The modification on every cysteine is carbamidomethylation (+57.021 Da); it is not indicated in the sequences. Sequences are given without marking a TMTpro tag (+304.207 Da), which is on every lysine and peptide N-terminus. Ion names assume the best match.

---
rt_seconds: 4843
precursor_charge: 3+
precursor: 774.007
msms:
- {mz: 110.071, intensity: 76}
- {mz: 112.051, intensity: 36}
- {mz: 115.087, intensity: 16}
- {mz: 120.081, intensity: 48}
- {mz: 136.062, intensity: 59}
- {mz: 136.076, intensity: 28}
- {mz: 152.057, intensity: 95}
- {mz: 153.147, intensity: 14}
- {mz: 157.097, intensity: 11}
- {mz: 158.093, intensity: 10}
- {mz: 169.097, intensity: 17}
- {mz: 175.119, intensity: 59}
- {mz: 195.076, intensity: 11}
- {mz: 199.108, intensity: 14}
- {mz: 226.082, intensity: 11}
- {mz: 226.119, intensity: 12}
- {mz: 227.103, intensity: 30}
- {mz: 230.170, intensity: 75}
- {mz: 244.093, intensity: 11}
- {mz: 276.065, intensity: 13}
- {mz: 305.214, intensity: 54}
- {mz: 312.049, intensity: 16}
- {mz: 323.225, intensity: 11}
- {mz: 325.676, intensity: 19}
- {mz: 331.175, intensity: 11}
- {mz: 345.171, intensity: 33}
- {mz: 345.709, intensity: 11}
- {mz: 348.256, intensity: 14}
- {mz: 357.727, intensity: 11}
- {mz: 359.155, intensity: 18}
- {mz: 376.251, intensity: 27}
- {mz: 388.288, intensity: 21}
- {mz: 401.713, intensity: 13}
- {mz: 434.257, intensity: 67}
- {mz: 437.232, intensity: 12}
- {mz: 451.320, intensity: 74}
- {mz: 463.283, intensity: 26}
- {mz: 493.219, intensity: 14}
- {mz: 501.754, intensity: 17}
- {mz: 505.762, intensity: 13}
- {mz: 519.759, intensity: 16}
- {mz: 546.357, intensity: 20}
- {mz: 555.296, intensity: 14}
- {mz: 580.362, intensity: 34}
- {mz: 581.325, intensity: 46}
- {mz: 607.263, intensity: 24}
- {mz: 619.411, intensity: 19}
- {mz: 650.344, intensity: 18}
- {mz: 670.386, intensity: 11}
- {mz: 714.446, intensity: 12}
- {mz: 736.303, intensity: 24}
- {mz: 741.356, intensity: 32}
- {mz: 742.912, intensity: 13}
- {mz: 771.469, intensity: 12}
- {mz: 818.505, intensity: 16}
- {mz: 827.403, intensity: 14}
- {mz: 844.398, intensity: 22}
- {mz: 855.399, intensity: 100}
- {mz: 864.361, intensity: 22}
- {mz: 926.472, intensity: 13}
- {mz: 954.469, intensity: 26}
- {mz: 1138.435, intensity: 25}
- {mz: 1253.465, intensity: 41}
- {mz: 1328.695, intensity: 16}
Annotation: y1 (175.119) | y4 (493.219) | y5 (607.263) | y6 (736.303) | y7 (864.361) | y9 (1138.435) | y10 (1253.465) | b1 (434.257) | b2 (581.325) | b3 (741.356) | b4 (855.399) | b5 (954.469) | y1-NH3 (158.093) | a4 (827.403) | a5 (926.472) | imm. F (120.081) | tag ion (305.214)
Likeliest peptide: EFCNVIDCNQENSCAR - 99%
Mods: only the fixed ones; Monoisotopic mass: 2319.0003 Da; Intensity explained: 36%; Bond coverage: 12 of 15; From protein: MAP3K12-binding inhibitory protein 1 (MBIP, Q9NS73); Residues: 181-196; Taxon: Homo sapiens

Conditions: Source species: Homo sapiens. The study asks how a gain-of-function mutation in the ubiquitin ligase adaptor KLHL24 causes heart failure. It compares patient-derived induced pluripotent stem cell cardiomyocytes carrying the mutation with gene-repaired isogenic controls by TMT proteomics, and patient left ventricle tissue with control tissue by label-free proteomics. Proteolysis was carried out with trypsin. For these measurements the instrument was Orbitrap Exploris 480 and fragmentation was done by HCD.